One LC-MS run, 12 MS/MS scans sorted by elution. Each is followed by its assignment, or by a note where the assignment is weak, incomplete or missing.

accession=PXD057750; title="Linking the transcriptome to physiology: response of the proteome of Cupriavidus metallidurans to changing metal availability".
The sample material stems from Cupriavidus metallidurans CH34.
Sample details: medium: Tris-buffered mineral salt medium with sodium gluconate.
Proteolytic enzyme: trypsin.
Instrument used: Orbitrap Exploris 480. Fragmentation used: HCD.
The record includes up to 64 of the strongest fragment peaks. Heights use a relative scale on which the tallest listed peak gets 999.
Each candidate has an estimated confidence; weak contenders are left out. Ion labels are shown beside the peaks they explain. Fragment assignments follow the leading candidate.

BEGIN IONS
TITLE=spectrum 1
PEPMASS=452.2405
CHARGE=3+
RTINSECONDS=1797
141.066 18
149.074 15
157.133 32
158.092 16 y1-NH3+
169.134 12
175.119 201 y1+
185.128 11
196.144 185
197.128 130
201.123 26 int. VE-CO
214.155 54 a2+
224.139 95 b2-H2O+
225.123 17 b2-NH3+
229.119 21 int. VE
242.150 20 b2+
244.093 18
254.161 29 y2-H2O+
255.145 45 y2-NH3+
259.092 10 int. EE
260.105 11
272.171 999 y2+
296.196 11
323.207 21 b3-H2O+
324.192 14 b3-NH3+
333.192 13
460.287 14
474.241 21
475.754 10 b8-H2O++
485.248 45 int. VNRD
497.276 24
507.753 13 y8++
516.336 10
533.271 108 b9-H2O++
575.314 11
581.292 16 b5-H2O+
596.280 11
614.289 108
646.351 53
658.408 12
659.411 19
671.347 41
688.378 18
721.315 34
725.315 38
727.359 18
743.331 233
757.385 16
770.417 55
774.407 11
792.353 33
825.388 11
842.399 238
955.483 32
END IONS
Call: QLVEEVNRDPR (confidence 90%)
Order taken from the database: Q1-L2, E4-D9

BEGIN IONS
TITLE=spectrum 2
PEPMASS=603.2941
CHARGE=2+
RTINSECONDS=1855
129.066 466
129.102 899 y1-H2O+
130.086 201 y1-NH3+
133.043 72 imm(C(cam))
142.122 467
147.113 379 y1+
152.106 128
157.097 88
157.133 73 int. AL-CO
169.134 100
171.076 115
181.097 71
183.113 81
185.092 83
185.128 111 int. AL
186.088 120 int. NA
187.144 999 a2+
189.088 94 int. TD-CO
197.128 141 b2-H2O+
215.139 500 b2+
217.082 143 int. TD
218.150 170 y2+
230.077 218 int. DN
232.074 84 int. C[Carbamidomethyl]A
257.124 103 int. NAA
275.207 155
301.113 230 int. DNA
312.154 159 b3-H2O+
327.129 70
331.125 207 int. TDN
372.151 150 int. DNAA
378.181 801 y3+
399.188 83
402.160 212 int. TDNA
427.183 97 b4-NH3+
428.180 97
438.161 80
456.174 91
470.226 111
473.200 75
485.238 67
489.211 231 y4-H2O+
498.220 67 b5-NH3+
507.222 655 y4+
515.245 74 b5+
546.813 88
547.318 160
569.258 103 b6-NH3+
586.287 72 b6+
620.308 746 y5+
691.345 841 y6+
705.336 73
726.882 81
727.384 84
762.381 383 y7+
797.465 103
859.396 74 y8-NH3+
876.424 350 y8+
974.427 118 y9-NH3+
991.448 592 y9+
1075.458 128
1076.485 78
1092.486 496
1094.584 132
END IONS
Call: ITDNAALEC[Carbamidomethyl]AK (confidence 99%)
Order taken from the database: I1-T2

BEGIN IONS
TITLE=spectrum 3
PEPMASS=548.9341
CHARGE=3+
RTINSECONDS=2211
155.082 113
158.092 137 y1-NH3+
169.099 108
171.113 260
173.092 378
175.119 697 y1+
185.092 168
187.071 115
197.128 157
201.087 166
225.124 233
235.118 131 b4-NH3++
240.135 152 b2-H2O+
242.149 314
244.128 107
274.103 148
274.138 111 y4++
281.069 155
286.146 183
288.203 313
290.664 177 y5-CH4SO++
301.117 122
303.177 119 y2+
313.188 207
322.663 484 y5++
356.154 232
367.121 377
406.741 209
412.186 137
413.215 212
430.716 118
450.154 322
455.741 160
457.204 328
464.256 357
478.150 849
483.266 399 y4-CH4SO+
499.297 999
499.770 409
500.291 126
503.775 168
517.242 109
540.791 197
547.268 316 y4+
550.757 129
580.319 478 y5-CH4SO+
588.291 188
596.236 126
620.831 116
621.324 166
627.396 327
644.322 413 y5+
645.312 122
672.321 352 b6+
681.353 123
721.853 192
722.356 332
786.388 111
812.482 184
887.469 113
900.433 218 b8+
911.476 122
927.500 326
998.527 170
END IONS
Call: KELDGELDTPPM[Oxidation]QR (confidence 90%)
Order taken from the database: K1-E6, L7-D8, P11-M12

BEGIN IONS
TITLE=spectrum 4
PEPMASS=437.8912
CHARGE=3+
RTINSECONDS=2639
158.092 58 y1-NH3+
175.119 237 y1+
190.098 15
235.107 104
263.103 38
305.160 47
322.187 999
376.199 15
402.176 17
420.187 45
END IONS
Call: HLHFYVNPER (confidence 60%)

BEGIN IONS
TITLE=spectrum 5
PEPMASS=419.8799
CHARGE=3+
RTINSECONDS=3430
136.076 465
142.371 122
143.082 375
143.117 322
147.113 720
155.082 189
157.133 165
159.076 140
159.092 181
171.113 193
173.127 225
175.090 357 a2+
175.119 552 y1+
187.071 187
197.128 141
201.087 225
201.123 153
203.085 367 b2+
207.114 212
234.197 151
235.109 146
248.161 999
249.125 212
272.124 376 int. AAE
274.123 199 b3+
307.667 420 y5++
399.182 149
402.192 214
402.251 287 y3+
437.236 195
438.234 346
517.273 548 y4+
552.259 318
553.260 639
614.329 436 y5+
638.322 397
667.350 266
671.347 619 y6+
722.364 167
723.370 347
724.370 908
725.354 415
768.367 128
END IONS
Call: AMAAELGPDNIR (confidence 99%)
Order taken from the database: A1-M2, A4-L6, N10-I11

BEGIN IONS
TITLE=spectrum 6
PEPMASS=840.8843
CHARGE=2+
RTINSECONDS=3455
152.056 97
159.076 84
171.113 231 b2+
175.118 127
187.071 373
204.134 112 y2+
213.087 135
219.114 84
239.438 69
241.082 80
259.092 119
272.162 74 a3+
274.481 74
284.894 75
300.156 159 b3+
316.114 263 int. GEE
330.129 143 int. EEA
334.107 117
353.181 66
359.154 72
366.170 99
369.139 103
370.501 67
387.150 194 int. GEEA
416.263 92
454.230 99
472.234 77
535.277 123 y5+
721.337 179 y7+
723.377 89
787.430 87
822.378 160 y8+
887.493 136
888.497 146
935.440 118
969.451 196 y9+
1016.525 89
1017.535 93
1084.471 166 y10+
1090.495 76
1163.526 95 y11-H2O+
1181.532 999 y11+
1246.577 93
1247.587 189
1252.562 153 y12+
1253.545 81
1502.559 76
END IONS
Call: LGEEAPDFTADTTEGK (confidence 99%)
Order taken from the database: L1-G2, A10-D11, T12-E14, G15-K16

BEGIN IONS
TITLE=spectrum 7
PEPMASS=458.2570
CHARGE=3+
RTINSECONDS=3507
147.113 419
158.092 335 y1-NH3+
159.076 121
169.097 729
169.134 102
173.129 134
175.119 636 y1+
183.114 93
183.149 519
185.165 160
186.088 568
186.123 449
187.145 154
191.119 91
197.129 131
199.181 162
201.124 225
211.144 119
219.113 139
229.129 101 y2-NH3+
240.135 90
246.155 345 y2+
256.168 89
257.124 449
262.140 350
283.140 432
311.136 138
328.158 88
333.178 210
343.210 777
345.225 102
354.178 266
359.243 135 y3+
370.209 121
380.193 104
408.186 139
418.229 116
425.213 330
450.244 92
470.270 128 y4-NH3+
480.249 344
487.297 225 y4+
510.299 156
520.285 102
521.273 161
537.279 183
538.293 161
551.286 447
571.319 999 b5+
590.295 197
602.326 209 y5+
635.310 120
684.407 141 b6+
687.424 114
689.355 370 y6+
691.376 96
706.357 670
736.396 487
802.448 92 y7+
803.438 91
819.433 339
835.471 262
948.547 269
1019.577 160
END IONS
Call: RVLSDLSDQLAR (confidence 99%)
Order taken from the database: R1-D5

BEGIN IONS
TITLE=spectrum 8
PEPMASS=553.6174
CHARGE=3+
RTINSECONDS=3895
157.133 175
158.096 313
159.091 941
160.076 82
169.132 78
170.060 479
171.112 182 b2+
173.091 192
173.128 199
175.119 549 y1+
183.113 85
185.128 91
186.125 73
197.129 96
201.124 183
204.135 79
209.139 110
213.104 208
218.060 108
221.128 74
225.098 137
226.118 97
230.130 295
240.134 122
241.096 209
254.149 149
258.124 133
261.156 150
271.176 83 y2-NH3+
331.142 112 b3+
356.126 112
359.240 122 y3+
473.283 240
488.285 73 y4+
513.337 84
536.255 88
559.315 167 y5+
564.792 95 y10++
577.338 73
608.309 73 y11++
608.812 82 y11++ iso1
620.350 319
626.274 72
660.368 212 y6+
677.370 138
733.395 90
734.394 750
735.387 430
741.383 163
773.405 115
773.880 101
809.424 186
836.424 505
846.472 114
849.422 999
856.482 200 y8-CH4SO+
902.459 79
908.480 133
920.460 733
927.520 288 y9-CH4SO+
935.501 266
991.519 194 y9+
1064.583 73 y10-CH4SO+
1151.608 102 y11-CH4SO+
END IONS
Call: LGC[Carbamidomethyl]LSHAM[Oxidation]LTAEAIR (confidence 90%)
Order taken from the database: L1-G2, A7-L9, A13-I14

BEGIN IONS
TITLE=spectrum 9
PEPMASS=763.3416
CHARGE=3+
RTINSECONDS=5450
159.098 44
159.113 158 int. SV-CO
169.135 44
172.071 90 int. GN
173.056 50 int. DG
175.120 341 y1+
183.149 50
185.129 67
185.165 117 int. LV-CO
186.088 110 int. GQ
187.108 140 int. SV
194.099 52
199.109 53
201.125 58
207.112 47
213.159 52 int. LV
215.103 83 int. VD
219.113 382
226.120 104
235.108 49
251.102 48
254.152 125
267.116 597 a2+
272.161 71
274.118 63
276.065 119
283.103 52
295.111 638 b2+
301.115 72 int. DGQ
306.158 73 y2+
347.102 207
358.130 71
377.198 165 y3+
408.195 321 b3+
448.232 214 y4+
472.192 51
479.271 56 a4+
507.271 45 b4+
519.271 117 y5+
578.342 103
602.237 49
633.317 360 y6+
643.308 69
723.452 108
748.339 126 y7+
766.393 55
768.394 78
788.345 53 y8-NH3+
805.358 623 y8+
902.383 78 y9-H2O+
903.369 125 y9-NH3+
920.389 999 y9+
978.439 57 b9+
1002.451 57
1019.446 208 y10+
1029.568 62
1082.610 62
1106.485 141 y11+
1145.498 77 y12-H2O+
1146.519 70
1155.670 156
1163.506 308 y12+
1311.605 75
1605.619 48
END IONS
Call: YMLVDGQGNFGSVDGDNAAAMR (confidence 99%)
Order taken from the database: Y1-M2, D5-N9

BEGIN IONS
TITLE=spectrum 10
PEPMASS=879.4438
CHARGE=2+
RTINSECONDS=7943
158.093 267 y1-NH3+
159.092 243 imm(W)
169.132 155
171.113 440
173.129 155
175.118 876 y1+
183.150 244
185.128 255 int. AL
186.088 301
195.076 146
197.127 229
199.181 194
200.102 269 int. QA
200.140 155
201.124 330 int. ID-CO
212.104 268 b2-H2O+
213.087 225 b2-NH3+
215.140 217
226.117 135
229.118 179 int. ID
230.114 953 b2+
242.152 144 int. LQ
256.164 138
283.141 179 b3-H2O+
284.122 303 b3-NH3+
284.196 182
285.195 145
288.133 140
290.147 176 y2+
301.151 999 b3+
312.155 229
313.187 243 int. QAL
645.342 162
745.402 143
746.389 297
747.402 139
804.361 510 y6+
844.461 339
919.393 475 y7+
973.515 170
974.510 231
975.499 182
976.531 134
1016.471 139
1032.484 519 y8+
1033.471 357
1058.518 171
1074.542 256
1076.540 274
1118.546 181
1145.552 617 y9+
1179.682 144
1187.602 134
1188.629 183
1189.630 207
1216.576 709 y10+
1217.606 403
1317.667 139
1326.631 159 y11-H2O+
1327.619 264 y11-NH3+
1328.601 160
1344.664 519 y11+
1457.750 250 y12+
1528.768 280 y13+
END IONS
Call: TQALQALIDQAWEDR (confidence 99%)
Order taken from the database: T1-Q2, Q10-E13

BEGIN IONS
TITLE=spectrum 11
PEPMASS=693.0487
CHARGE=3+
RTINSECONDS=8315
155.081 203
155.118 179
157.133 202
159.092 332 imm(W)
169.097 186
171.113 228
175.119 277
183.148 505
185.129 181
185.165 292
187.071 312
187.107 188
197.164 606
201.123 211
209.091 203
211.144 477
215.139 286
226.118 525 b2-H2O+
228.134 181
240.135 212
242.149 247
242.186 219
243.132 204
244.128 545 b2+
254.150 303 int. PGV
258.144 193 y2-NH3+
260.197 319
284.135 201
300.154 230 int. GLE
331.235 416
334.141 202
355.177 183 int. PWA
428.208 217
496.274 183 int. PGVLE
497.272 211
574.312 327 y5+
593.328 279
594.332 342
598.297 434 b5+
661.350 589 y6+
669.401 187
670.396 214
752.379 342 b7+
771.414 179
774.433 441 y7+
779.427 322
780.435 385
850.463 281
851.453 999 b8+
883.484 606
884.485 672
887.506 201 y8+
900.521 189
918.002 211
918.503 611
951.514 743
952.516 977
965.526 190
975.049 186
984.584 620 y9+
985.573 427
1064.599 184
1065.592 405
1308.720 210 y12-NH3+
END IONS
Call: KDPWAPGVLEPLISGLEQK (confidence 99%)
Order taken from the database: K1-D2, P3-A5, P6-G7, L9-E10, G15-K19
Probable second peptide in the scan: KIAGLGEVDKITASVFDALK (3+), giving b2+ 242.186, y2+ 260.197, y3+ 331.235, y5+ 593.328, y7+ 779.427, y8+ 850.463, b9+ 883.484, y9+ 951.514, y10+ 1064.599

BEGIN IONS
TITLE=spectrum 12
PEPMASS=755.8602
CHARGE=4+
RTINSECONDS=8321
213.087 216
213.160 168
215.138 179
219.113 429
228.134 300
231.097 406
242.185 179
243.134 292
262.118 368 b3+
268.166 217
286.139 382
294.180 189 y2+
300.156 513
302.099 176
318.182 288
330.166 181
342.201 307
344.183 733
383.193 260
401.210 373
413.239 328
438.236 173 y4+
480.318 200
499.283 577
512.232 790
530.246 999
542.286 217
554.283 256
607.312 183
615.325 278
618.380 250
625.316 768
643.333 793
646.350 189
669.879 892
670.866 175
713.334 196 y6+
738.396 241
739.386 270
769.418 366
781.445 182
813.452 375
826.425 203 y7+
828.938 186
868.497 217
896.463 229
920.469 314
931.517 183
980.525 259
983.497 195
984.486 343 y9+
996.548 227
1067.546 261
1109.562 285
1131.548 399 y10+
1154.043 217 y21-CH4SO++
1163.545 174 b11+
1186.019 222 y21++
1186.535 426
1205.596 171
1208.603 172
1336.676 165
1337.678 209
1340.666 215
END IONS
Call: GFGFIKPDDGEEELFAHFSAIQM[Oxidation]SGFK (confidence 90%)
Order taken from the database: G1-G3, F4-K6, P7-E11, E12-H17, S19-A20, Q22-M23, S24-G25, F26-K27